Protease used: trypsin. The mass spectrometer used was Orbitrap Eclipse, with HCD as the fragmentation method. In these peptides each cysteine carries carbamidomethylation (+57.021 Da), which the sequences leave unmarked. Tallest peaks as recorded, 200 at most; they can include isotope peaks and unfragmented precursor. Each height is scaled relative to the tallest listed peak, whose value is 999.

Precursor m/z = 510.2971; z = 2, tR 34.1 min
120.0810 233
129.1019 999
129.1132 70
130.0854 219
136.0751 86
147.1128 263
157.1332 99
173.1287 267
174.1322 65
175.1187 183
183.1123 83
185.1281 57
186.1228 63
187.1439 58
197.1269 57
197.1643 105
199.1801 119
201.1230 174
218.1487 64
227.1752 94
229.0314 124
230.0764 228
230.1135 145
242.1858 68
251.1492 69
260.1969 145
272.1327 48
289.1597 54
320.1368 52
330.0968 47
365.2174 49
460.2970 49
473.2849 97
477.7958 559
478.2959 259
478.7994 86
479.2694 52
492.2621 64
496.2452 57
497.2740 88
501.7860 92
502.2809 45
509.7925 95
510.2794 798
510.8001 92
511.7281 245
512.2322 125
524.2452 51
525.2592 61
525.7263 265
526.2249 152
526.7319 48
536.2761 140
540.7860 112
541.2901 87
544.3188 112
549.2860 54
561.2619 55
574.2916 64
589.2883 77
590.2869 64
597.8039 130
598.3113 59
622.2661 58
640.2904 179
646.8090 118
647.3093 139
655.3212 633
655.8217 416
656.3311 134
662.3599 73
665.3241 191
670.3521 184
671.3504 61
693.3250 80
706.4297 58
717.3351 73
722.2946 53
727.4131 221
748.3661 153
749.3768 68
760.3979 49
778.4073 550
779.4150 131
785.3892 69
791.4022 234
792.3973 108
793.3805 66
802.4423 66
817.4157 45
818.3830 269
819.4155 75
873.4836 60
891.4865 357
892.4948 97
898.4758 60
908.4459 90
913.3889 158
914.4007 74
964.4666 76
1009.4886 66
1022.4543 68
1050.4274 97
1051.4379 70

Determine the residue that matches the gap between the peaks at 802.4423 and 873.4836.
gap=71.0413; residue=alanine (A); residue mass=71.0371

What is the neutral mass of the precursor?
The m/z less the proton mass (1.00728), all multiplied by 2, is 1018.580 Da.

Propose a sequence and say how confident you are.
KLLEGNFAK 0.99

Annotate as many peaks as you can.
m/z 120.0810: immonium F
m/z 129.1019: y1-H2O
m/z 130.0854: y1-NH3
m/z 147.1128: y1
m/z 201.1230: y2-NH3
m/z 218.1487: y2
m/z 242.1858: b2
m/z 365.2174: y3
m/z 501.7860: prec-NH3^2+
m/z 536.2761: y5
m/z 647.3093: y6-H2O
m/z 665.3241: y6
m/z 760.3979: y7-H2O
m/z 778.4073: y7
m/z 779.4150: y7 isotope
m/z 802.4423: b7
m/z 873.4836: b8
m/z 891.4865: y8
m/z 892.4948: y8 isotope

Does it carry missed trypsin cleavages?
1 found, after K1.

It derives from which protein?
mRNA-capping enzyme (RNGTT, O60942), residues 423 to 431.

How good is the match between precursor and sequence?
Calculated m/z 510.2978 implies an error of -1.5 ppm.